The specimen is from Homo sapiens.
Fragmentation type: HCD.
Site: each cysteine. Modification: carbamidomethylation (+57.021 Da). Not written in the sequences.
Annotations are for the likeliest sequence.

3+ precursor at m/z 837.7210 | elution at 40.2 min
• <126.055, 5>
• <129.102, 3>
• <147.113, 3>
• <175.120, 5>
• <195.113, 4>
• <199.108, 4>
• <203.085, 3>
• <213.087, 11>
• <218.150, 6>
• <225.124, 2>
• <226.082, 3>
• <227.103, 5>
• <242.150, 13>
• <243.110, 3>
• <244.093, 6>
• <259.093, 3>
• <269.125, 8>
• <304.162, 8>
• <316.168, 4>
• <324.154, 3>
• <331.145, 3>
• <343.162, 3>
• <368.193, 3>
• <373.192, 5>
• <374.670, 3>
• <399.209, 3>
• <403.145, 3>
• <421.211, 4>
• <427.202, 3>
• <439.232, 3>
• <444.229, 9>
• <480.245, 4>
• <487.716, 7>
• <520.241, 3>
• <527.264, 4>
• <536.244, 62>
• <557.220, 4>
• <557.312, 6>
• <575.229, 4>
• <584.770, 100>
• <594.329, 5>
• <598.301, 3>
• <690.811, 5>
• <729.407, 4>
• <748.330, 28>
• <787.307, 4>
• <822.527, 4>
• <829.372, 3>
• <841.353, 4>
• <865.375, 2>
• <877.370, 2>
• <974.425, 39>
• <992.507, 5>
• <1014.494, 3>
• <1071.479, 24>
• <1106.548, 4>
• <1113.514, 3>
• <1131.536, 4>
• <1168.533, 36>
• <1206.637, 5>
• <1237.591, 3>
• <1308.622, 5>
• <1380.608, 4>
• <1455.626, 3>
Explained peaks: 175.120 = y1, 195.113 = internal-PP, 199.108 = internal-EP-CO, 203.085 = internal-MA, 213.087 = internal-PD, 225.124 = b2-NH3, 227.103 = internal-EP, 242.150 = b2, 259.093 = internal-EE, 304.162 = y2, 316.168 = internal-MAI, 324.154 = internal-PPE, 331.145 = internal-QMA, 373.192 = b3, 374.670 = y6 2+, 403.145 = internal-GSEE, 421.211 = internal-PPPE, 427.202 = b4-NH3, 444.229 = b4, 487.716 = y8 2+, 520.241 = y4, 536.244 = y9 2+, 557.312 = b5, 584.770 = y10 2+, 690.811 = y12 2+, 748.330 = y6, 877.370 = y7, 974.425 = y8, 1071.479 = y9, 1131.536 = b11, 1168.533 = y10, 1380.608 = y12
Assignment: LQMAITAGSEEPDPPPEPMSEER (almost certain, 99%)
Modifications: none
Mass error: +4.2 ppm
Matched intensity: 77%
Backbone bonds with an ion: 13 of 22
Protein: Hsp70-binding protein 1 (HSPBP1, Q9NZL4)
Protein's organism: Homo sapiens
Precursor neutral mass: 2510.141 Da
Stretches of unproven order: L1-Q2, T6-E11, P12-D13, P18-M19, S20-E21